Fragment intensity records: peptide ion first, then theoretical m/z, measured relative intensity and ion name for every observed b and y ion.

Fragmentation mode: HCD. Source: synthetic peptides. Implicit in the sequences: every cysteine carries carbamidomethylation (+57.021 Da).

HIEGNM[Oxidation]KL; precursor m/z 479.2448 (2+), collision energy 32
(132.102 4) y1
(251.150 100) b2
(260.197 34) y2
(276.132 15) b5²⁺
(349.650 7) b6²⁺
(380.193 13) b3
(407.232 7) y3
(413.697 8) b7²⁺
(437.214 8) b4
(551.257 70) b5
(578.297 11) y5
(698.293 42) b6
(707.339 40) y6
(820.423 24) y7
(826.388 3) b7

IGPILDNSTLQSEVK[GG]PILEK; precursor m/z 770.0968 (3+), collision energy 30
(147.113 21) y1
(171.113 8) b2
(268.166 23) b3
(276.155 14) y2
(381.250 16) b4
(389.239 21) y3
(421.261 5) y6²⁺
(470.795 8) y7²⁺
(494.334 6) b5
(578.832 5) y9²⁺
(599.376 100) y5
(642.862 4) y10²⁺
(699.404 5) y11²⁺
(723.404 12) b7
(749.927 4) y12²⁺
(841.514 34) y6
(850.465 7) y14²⁺
(855.457 5) b15²⁺
(907.978 23) y15²⁺
(911.483 9) b9
(940.583 18) y7
(964.520 28) y16²⁺
(1024.567 7) b10
(1069.625 17) y8
(1098.099 7) y19²⁺
(1156.657 34) y9
(1284.716 11) y10
(1397.800 5) y11

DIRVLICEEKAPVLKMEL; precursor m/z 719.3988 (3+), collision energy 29
(132.102 89) y1
(229.118 67) b2
(392.185 44) y3
(415.246 11) y7²⁺
(514.812 11) y9²⁺
(520.280 33) y4
(633.364 22) y5
(664.356 100) b11²⁺
(710.456 44) b6
(762.416 44) b13²⁺
(818.958 67) b14²⁺
(829.485 89) y7
(870.487 22) b7
(883.006 56) b15²⁺
(900.522 33) y8
(948.526 33) b16²⁺
(999.529 33) b8
(1128.572 56) b9

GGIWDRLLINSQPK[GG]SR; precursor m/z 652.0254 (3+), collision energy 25
(175.119 1) y1
(228.134 6) b3
(262.151 2) y2
(301.174 20) y4²⁺
(365.204 1) y5²⁺
(399.716 2) b7²⁺
(408.720 3) y6²⁺
(414.214 2) b4
(456.259 9) b8²⁺
(465.741 5) y7²⁺
(504.289 2) y3
(512.801 6) b9²⁺
(522.283 4) y8²⁺
(569.822 7) b10²⁺
(578.825 1) y9²⁺
(601.342 100) y4
(613.338 11) b11²⁺
(677.367 5) b12²⁺
(685.342 2) b6
(713.418 3) y11²⁺
(729.400 10) y5
(770.931 8) y12²⁺
(798.426 10) b7
(816.432 16) y6
(863.971 27) y13²⁺
(911.510 32) b8
(920.513 2) y14²⁺
(930.475 19) y7
(1024.594 22) b9
(1043.559 6) y8
(1138.637 7) b10
(1225.669 5) b11
(1353.727 6) b12

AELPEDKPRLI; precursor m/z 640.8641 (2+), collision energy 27
(201.087 24) b2
(314.171 9) b3
(435.756 2) y7²⁺
(484.282 100) y8²⁺
(498.340 9) y4
(518.775 2) b9²⁺
(540.824 48) y9²⁺
(575.317 2) b10²⁺
(605.346 2) y10²⁺
(626.435 12) y5
(655.293 2) b6
(741.462 7) y6
(783.388 1) b7
(870.504 5) y7
(967.557 55) y8
(1080.641 4) y9